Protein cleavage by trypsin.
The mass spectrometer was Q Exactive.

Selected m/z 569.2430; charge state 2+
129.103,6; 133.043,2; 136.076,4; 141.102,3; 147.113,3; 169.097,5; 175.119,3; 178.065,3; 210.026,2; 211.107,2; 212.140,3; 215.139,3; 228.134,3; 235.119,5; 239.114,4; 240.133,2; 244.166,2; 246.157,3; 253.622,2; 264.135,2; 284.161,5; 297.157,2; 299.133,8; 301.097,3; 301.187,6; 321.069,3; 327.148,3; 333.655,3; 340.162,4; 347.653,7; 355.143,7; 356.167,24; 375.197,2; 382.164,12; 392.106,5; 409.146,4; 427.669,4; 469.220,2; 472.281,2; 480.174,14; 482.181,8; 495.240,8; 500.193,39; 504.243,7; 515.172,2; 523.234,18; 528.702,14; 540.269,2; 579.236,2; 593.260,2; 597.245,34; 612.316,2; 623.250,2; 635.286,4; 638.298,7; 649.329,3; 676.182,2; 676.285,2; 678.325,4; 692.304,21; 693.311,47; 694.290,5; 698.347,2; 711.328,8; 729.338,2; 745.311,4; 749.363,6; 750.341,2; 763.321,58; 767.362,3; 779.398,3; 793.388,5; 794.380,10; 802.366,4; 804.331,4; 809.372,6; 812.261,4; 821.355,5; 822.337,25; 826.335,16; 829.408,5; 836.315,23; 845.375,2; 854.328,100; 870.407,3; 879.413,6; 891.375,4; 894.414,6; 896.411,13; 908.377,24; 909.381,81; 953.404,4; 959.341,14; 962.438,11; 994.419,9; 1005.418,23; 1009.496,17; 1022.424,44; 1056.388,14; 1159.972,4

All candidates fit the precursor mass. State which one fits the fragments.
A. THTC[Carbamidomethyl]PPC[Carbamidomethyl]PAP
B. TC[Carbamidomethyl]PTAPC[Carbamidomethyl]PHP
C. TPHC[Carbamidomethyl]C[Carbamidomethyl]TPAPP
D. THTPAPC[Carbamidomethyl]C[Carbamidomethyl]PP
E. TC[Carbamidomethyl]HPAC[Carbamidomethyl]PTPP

Final answer: A, THTC[Carbamidomethyl]PPC[Carbamidomethyl]PAP. Ion types: b and y; matched: 10 for A, 1 for B, 4 for C, 3 for D and 1 for E.

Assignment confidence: 0.99
Matched peaks: 133.04 -> Imm-C(cam), 169.10 -> y2-H2O+, 239.11 -> b2+, 284.16 -> y3+, 340.16 -> b3+, 347.65 -> b6++, 355.14 -> int. C[Carbamidomethyl]PP, 427.67 -> b7++, 482.18 -> b4-H2O+, 500.19 -> b4+, 515.17 -> int. C[Carbamidomethyl]PPC[Carbamidomethyl], 523.23 -> int. PPC[Carbamidomethyl]PA, 579.24 -> b5-H2O+, 597.25 -> b5+, 638.30 -> y6+, 676.29 -> b6-H2O+, 826.34 -> a7+, 836.32 -> b7-H2O+, 854.33 -> b7+, 994.42 -> a9+, 1022.42 -> b9+